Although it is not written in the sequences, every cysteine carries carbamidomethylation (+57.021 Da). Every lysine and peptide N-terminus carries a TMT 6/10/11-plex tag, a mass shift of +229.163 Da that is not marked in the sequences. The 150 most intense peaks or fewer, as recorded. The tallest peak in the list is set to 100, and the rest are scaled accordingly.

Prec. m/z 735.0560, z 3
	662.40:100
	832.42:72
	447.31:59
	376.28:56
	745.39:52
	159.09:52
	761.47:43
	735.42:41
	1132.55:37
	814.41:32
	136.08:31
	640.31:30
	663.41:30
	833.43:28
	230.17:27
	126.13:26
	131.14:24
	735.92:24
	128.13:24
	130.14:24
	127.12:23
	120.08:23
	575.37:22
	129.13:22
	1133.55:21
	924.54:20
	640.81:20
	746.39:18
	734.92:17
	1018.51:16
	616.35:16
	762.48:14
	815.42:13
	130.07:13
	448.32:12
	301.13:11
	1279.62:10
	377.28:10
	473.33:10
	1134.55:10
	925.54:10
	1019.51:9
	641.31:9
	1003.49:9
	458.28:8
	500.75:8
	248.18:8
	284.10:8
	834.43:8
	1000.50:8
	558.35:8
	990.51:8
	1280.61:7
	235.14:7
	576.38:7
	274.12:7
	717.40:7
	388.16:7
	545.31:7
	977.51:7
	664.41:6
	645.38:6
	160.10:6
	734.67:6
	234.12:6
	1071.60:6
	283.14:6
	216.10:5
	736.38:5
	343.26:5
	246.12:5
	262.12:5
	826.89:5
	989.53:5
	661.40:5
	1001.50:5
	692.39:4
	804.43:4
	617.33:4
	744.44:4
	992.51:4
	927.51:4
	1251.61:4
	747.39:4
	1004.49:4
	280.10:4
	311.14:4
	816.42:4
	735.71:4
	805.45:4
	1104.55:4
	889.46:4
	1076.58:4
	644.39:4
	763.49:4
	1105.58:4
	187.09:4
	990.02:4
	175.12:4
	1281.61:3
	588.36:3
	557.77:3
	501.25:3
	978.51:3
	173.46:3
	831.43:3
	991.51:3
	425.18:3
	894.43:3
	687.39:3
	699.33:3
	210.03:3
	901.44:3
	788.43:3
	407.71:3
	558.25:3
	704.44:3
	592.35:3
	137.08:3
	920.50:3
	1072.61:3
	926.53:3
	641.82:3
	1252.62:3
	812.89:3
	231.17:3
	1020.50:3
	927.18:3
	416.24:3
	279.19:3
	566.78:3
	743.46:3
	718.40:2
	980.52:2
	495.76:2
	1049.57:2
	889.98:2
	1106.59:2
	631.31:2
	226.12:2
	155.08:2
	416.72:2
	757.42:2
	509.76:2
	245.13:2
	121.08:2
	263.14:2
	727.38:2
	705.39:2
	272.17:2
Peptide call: IDSAESWNFYVSQAK [99%]
Formula: C95[13C]8H153N21[15N]2O30 | Calculated monoisotopic mass: 2202.1363 Da | Precursor error: +4.5 ppm | Share of listed intensity explained: 74% | Bond coverage: 14 of 14 | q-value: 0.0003 | Source protein: Thioredoxin-like protein CXXS1 (CXXS1, Q8LDI5) | Species: Arabidopsis thaliana | Measured neutral mass: 2202.146 Da
Annotation: y1+ 376.28, y2+ 447.31, y3+ 575.37, y4+ 662.40, y5+ 761.47, y6+ 924.54, y7+ 1071.60, b1+ 343.26, b2+ 458.28, b3+ 545.31, b4+ 616.35, b5+ 745.39, b6+ 832.42, b7+ 1018.51, b8+ 1132.55, b9+ 1279.62, y4-H2O+ 644.39, y4-NH3+ 645.38, y5-H2O+ 743.46, y5-NH3+ 744.44, b5-H2O+ 727.38, b6-H2O+ 814.41, b7-H2O+ 1000.50, a4+ 588.36, a5+ 717.40, a6+ 804.43, a7+ 990.51, a8+ 1104.55, internal-SQ 216.10, internal-NF-CO 234.12, internal-YV-CO 235.14, internal-SW-CO 246.12, internal-NF 262.12, internal-YV 263.14, internal-SW 274.12, internal-WN 301.13, internal-SWN 388.16, internal-NFY 425.18, immonium F 120.08, immonium Y 136.08, immonium W 159.09, tag ion 230.17, reporter 126.13, reporter 127.12, reporter 128.13, reporter 129.13, reporter 130.14, reporter 131.14, immonium F 13C 121.08, immonium Y 13C 137.08, immonium W 13C 160.10, tag ion 13C 231.17, y1+ 13C 377.28, y2+ 13C 448.32, y3+ 13C 576.38, y4+ 13C 663.41, y4+ 13C2 664.41, a5+ 13C 718.40, b5+ 13C 746.39, b5+ 13C2 747.39, y5+ 13C 762.48, y5+ 13C2 763.49, b6-H2O+ 13C 815.42, b6-H2O+ 13C2 816.42, b6+ 13C 833.43, b6+ 13C2 834.43, y6+ 13C 925.54, a7+ 13C 991.51, b7-H2O+ 13C 1001.50, b7+ 13C 1019.51, b7+ 13C2 1020.50, b8+ 13C 1133.55, b8+ 13C2 1134.55, b9+ 13C 1280.61, b9+ 13C2 1281.61

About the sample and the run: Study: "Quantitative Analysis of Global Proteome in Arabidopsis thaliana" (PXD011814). Biological source: Arabidopsis thaliana. The sample: material: seedling. Proteins were cut into peptides with trypsin. Instrument: Q Exactive; fragmentation: HCD.